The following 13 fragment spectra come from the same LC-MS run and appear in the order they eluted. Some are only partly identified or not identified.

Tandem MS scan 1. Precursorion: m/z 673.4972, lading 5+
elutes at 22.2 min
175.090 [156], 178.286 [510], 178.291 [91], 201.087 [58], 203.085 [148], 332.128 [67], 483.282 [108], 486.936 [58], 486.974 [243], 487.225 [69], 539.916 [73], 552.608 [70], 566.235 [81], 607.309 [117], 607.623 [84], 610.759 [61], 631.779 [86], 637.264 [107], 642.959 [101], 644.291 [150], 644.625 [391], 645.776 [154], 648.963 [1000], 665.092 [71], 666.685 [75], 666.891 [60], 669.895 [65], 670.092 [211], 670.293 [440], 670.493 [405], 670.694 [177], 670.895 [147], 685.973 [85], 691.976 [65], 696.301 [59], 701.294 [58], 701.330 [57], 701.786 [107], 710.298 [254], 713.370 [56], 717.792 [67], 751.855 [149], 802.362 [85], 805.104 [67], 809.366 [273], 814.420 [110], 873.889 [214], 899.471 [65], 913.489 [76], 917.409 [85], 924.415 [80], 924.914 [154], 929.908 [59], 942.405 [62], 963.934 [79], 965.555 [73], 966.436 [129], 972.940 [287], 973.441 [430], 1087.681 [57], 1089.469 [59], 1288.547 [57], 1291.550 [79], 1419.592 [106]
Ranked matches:
  MAEENKWTDNAEPTEDSSDYHVTTSQHAR(+14.02) (very low)
Assignments:
  175.090 a2
  201.087 int(AE)
  203.085 b2
  332.128 b3
  539.916 y14+++
  607.309 y10++
  637.264 b11-NH3++
  645.776 b11++
  648.963 y17+++
  669.895 precursor-H2O^5
  670.092 precursor-NH3^5
  670.293 precursor-NH3^5 iso1
  670.493 precursor-NH3^5 iso2
  670.694 precursor-NH3^5 iso3
  691.976 y18+++
  701.294 b12-H2O++
  701.786 b12-NH3++
  710.298 b12++
  713.370 y6
  751.855 y13++
  809.366 y14++
  814.420 y7
  873.889 y15++
  913.489 y8
  924.415 y16++
  924.914 y16++ iso1
  963.934 y17-H2O++
  972.940 y17++
  973.441 y17++ iso1
  1419.592 b12

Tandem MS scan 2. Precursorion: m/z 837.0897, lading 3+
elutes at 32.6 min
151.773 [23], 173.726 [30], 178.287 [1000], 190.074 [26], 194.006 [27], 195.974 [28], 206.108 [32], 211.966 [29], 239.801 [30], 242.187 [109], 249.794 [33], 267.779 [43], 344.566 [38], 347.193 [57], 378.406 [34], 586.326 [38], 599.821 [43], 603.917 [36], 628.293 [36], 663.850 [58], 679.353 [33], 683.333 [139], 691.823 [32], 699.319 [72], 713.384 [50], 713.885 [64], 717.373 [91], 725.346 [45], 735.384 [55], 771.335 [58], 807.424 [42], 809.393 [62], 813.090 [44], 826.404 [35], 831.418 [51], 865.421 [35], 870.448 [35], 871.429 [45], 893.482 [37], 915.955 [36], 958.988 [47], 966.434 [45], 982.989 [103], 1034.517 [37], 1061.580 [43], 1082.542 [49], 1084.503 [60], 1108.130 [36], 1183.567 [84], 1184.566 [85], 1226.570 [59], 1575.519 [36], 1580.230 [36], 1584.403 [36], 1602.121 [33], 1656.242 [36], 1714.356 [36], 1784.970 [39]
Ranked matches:
  GKEQHVTIPAHQVNAEFFEE(+14.02)GK (very low)
Assignments:
  347.193 y3
  599.821 b11++
  663.850 b12++
  679.353 b6
  713.384 b13++
  713.885 b13++ iso1
  831.418 precursor-NH3+++
  870.448 b16++
  893.482 b8
  915.955 y16++
  1061.580 b10
  1084.503 y9
  1183.567 y10
  1184.566 y10 iso1

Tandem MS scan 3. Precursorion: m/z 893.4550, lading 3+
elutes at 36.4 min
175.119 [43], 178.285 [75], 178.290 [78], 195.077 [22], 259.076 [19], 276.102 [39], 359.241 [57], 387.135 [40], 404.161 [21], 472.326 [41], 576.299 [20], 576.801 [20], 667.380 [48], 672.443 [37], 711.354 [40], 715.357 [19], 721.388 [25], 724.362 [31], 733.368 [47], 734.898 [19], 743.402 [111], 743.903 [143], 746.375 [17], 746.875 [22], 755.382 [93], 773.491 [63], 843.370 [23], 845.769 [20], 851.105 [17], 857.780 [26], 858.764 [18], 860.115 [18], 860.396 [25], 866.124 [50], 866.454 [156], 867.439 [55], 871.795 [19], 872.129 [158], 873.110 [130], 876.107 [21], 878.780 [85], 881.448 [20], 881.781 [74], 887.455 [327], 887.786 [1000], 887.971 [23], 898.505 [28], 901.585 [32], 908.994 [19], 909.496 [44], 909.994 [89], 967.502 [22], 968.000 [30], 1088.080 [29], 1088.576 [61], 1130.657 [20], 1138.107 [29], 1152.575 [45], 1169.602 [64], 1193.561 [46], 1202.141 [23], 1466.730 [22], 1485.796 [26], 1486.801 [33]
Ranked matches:
  QM(+15.99)QVGGKDPLVPEENDKTTVIALR plus an aluminium ion in place of three protons (+23.958 Da), site not determined (high)
Taxon: Escherichia coli
Assignments:
  175.119 y1
  259.076 b2-NH3
  276.102 b2
  359.241 y3
  387.135 b3-NH3
  404.161 b3
  472.326 y4
  576.299 b11-H2O++
  576.801 b11-H2O++ iso1
  672.443 y6
  746.375 y13-H2O++
  746.875 y13-H2O++ iso1
  755.382 y13++
  773.491 y7
  843.370 b8-NH3
  860.396 b8
  887.455 precursor-H2O+++
  887.786 precursor-NH3+++
  901.585 y8
  967.502 y17++
  968.000 y17++ iso1
  1088.576 y20++
  1130.657 y10
  1138.107 y21++
  1152.575 b11-NH3
  1169.602 b11
  1202.141 y22++

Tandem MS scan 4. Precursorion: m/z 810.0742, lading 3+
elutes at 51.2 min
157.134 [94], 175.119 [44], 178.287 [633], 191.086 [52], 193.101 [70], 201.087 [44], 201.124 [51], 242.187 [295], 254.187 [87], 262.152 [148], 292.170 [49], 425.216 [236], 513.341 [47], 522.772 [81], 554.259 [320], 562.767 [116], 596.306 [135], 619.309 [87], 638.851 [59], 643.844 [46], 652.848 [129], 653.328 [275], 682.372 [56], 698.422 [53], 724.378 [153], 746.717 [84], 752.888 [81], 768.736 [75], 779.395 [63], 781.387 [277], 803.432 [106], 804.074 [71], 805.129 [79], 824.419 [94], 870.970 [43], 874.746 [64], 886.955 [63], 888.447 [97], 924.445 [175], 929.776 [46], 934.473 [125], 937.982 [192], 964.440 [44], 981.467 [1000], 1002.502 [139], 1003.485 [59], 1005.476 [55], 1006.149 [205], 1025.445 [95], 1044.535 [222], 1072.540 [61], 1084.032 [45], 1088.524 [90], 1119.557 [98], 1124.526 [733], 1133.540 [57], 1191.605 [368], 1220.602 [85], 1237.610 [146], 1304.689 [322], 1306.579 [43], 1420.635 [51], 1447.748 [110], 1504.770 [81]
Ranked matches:
  KATIVNAGSSDFLE(+14.02)GE(+14.02)QVEYSR (high)
Molecular formula: C105H166N28O38; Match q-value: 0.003; Taxon: Escherichia coli
Assignments:
  175.119 y1
  201.087 int(E(+14.02)G)
  262.152 y2
  425.216 y3
  513.341 b5
  522.772 b11++
  554.259 y4
  562.767 y9++
  596.306 b12++
  619.309 y10++
  643.844 b13-H2O++
  652.848 b13++
  653.328 y5
  698.422 b7
  724.378 b14++
  752.888 b15++
  781.387 y6
  804.074 precursor-H2O+++
  824.419 b16++
  888.447 b17++
  924.445 y7
  937.982 b18++
  964.440 y8-NH3
  981.467 y8
  1002.502 b19++
  1044.535 b11
  1084.032 b20++
  1124.526 y9
  1191.605 b12
  1237.610 y10
  1304.689 b13
  1447.748 b14
  1504.770 b15

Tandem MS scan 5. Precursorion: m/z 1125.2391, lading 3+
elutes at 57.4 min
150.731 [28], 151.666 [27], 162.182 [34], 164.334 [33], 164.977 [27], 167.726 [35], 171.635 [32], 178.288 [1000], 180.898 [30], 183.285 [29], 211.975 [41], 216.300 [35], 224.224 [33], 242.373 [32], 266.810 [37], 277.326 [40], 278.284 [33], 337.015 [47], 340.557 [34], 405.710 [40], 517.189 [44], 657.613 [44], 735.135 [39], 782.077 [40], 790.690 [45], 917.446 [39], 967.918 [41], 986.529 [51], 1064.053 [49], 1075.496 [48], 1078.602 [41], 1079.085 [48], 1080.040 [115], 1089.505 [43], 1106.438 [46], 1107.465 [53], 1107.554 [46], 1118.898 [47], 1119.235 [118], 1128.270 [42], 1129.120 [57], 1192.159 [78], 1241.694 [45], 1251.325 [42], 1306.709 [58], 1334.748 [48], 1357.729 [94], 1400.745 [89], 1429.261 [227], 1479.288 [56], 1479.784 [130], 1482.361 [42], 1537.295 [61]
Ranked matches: unknown

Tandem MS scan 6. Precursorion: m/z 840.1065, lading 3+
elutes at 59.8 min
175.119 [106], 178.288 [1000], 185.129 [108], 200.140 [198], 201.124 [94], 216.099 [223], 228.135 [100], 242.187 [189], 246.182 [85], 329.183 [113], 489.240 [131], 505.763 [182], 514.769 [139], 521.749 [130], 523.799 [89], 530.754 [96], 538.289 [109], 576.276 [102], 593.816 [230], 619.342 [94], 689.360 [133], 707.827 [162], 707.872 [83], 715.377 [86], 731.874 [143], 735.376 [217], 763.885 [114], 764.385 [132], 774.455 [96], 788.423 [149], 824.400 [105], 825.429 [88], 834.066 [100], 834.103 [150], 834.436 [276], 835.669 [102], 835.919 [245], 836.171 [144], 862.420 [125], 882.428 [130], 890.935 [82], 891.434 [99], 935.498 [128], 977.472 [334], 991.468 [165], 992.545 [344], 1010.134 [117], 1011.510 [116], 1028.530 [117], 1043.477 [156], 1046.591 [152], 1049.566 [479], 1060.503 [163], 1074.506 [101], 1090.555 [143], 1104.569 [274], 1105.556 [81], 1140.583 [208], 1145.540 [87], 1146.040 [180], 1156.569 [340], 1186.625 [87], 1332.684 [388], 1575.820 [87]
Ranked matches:
  RIE(+14.02)TLFTNDLDHGPYISE(+14.02)TLR (very low)
  R(+14.02)IETLFTNDLDHGPYISE(+14.02)TLR (very low)
Assignments, assuming the first:
  175.119 y1
  593.816 y10++
  619.342 y5
  707.872 y12++
  735.376 b12++
  763.885 b13++
  764.385 b13++ iso1
  774.455 b6
  834.103 precursor-H2O+++
  834.436 precursor-NH3+++
  992.545 y8
  1049.566 y9
  1104.569 b9
  1186.625 y10
  1332.684 b11

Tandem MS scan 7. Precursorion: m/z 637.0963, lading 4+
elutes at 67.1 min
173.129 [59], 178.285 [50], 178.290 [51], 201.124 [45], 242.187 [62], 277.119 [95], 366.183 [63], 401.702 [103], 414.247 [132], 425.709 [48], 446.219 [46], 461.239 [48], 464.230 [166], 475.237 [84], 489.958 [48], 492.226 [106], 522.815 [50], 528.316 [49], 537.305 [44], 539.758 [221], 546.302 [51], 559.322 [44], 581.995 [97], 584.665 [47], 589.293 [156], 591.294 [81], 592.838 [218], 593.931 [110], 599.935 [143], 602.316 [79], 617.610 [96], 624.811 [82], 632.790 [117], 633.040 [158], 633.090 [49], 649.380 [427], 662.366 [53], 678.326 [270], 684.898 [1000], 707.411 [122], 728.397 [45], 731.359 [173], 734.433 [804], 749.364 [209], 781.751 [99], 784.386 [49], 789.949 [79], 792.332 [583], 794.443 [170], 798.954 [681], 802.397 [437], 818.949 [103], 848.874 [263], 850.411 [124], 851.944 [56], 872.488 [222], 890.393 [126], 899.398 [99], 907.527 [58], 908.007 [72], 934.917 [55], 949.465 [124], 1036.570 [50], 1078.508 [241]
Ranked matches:
  SGKSELEAFEVALENVRPTVE(+14.02)VK (very low)
  SGKSELEAFEVALENVR(+14.02)PTVEVK (very low)
Assignments, assuming the first:
  173.129 int(TV-CO)
  201.124 int(TV)
  277.119 int(FE)
  366.183 b7++
  401.702 b8++
  461.239 int(LEAF)
  475.237 b9++
  489.958 y13+++
  528.316 y9++
  539.758 b10++
  581.995 y15+++
  589.293 b11++
  592.838 y10++
  602.316 b6
  624.811 b12++
  649.380 y11++
  684.898 y12++
  731.359 b7
  734.433 y13++
  784.386 b8-H2O
  789.949 y14-H2O++
  798.954 y14++
  802.397 b8
  872.488 y15++
  908.007 y16++
  949.465 b9
  1078.508 b10

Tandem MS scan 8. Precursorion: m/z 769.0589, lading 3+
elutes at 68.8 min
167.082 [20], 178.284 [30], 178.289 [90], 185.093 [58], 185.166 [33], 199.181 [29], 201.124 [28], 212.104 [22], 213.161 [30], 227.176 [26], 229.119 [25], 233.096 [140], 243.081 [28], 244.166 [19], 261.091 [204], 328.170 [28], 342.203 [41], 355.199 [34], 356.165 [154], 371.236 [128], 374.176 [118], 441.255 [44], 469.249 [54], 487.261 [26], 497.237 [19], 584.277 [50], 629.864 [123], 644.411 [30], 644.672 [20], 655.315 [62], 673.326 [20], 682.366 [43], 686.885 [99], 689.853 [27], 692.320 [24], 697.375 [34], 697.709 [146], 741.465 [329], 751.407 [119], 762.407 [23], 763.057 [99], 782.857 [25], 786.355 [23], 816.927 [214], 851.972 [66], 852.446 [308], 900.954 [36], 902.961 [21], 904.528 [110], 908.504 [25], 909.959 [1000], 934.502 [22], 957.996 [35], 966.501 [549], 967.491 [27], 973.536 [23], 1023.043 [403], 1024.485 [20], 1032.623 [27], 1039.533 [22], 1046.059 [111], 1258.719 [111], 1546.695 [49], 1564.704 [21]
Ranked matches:
  EMLLDAMENPEKYPQLTIR(+14.02) (high)
Molecular formula: C101H165N25O32S2; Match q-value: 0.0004; Taxon: Escherichia coli
Assignments:
  199.181 int(LL-CO)
  201.124 int(LD-CO)
  212.104 int(NP)
  227.176 int(LL)
  229.119 int(LD)
  233.096 a2
  243.081 b2-H2O
  261.091 b2
  342.203 int(LLD)
  355.199 int(PEK)
  356.165 b3-H2O
  371.236 y6++
  374.176 b3
  469.249 b4-H2O
  487.261 b4
  584.277 b5-H2O
  629.864 y10++
  644.411 y5
  644.672 y16+++
  655.315 b6-H2O
  673.326 b6
  682.366 y17+++
  686.885 y11++
  692.320 b12-H2O++
  741.465 y6
  751.407 y12++
  763.057 precursor-H2O+++
  782.857 b13++
  786.355 b7-H2O
  816.927 y13++
  852.446 y14++
  900.954 y15-H2O++
  904.528 y7
  909.959 y15++
  957.996 y16-NH3++
  966.501 y16++
  1023.043 y17++
  1032.623 y8
  1258.719 y10
  1546.695 b13-H2O
  1564.704 b13

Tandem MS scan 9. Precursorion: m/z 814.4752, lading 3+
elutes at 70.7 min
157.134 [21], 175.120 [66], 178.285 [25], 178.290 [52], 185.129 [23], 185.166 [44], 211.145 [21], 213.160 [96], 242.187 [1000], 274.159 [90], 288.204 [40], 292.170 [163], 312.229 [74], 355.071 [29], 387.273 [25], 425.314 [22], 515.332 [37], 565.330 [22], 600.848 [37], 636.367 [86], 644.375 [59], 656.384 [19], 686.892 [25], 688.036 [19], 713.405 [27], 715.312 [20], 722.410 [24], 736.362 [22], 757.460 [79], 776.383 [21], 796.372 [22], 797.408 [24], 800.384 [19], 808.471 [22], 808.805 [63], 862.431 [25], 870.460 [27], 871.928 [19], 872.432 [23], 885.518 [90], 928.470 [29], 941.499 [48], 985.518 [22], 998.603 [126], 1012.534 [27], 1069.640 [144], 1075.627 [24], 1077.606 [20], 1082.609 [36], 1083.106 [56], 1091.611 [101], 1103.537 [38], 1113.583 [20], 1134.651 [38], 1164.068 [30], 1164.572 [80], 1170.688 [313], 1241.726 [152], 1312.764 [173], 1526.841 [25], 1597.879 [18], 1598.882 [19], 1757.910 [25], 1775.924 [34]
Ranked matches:
  SQ(+0.98)KVLVIC(+57.02)AKAATALQLEQVLR isolated at M+1 (moderate)
  SQKVLVIC(+57.02)AKAATALQLEQVLR isolated at M+2 (very low)
Taxon: Escherichia coli
Assignments, assuming the first:
  175.120 y1
  288.204 y2
  312.229 int(VLV)
  387.273 y3
  425.314 int(VLVI)
  515.332 y4
  644.375 y5
  757.460 y6
  808.471 precursor-NH3+++
  808.805 precursor-NH3+++ iso1
  885.518 y7
  998.603 y8
  1069.640 y9
  1170.688 y10
  1241.726 y11
  1312.764 y12

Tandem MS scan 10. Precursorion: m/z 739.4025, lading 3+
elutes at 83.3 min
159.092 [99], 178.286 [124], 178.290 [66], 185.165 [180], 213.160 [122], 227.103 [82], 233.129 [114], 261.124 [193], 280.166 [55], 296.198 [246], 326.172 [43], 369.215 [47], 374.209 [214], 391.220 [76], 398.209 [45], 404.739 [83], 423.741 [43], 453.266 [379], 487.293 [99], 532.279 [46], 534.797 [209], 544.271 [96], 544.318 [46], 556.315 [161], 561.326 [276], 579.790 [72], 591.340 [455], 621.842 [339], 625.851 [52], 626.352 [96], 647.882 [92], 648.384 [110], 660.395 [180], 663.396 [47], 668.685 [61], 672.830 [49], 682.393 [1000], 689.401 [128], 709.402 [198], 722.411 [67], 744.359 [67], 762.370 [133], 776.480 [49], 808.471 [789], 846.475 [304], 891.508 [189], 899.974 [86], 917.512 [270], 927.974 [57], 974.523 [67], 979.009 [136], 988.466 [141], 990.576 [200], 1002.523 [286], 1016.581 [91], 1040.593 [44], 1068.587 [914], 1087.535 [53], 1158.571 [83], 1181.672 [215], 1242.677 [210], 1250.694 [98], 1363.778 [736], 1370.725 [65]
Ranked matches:
  VIPSIAYTEPEVAWVGLTE(+14.02)K (low)
Assignments:
  159.092 immonium W
  185.165 a2
  213.160 b2
  326.172 int(PEV)
  369.215 int(PSIA)
  391.220 y3
  423.741 y7++
  532.279 int(PSIAY)
  561.326 y5
  621.842 y11++
  660.395 y6
  668.685 y18+++
  846.475 y7
  917.512 y8
  974.523 b9
  1002.523 y18++
  1016.581 y9
  1242.677 y11
  1370.725 b13

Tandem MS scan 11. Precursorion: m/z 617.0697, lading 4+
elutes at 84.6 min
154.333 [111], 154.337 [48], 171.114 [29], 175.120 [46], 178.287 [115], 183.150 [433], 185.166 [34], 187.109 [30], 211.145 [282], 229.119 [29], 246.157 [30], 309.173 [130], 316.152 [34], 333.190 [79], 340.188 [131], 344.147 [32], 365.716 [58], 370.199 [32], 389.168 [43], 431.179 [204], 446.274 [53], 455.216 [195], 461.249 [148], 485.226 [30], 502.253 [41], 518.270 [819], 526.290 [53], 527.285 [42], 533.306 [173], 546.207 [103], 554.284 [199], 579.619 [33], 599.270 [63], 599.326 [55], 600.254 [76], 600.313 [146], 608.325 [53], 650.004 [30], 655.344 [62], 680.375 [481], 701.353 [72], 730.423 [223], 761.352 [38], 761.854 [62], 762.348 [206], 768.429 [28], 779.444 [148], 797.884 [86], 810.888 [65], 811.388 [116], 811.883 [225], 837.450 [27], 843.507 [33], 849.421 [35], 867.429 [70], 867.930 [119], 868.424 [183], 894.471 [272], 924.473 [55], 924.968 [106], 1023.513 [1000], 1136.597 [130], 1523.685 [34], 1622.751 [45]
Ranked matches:
  VALQDAGLSVSDIDDVILVGGQTR + an aluminium ion in place of three protons (+23.958 Da) (site open) (low)
Assignments:
  171.114 b2
  175.120 y1
  309.173 y6++
  344.147 int(IDD)
  365.716 y7++
  461.249 y4
  518.270 y5
  527.285 b5
  599.326 y6-H2O
  600.313 y6-NH3
  655.344 b7
  730.423 y7
  768.429 b8
  837.450 b9-H2O
  843.507 y8
  849.421 y16++
  1523.685 b15
  1622.751 b16

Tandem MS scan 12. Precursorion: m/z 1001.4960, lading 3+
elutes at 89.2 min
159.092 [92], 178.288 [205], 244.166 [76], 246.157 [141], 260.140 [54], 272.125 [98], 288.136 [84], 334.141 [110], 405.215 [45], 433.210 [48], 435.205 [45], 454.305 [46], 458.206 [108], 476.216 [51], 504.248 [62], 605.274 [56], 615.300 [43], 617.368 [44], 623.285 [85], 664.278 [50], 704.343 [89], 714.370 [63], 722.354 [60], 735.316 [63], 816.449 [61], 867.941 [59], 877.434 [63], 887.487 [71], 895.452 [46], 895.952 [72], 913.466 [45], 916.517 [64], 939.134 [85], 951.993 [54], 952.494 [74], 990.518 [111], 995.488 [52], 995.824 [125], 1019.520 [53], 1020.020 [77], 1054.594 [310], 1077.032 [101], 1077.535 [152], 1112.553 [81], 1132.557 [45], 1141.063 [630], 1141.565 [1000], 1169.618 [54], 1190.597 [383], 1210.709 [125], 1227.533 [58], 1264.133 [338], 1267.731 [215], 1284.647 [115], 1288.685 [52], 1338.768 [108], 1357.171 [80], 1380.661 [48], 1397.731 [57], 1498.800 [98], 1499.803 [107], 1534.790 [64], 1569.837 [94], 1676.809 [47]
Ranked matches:
  STTWFVGADW(+3.99)LAEHIDDPEIQIIDAR (high)
Molecular formula: C135H200N34O44; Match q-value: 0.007; Taxon: Escherichia coli
Assignments:
  159.092 immonium W
  246.157 y2
  260.140 int(TW-CO)
  272.125 b3-H2O
  288.136 int(TW)
  435.205 int(TWF)
  458.206 b4-H2O
  476.216 b4
  504.248 int(W(+3.99)LAE)
  605.274 b5-H2O
  623.285 b5
  704.343 b6-H2O
  722.354 b6
  867.941 y15++
  995.488 precursor-H2O+++
  995.824 precursor-NH3+++
  1019.520 y17++
  1020.020 y17++ iso1
  1054.594 y9
  1077.032 y18++
  1077.535 y18++ iso1
  1112.553 y19++
  1132.557 y20-NH3++
  1141.063 y20++
  1141.565 y20++ iso1
  1169.618 y10
  1190.597 y21++
  1264.133 y22++
  1284.647 y11
  1357.171 y23++
  1397.731 y12
  1534.790 y13

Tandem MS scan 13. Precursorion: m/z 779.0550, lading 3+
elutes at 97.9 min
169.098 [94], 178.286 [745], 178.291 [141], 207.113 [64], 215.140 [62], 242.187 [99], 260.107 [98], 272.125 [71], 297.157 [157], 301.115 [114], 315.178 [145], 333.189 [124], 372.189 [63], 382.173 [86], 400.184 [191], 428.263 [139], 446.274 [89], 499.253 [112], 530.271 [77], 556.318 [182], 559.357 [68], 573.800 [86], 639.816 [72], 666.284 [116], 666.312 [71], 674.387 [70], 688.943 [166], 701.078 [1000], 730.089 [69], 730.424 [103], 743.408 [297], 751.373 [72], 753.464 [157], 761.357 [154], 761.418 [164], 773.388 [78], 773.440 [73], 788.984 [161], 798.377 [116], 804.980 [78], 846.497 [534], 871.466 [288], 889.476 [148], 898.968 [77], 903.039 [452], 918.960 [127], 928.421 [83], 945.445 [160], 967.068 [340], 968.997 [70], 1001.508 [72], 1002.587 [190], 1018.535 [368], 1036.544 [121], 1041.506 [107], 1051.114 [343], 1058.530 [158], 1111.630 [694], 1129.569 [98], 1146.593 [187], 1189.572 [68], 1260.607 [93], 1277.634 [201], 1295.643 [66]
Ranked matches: none found

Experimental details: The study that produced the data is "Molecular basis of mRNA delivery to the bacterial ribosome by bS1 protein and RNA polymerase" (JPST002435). Organism of origin: Escherichia coli. Experimental condition: fraction: peptide SEC fraction 7. The digesting enzyme was trypsin. Mass spectrometer: Orbitrap Fusion Lumos. Fragmentation method: HCD.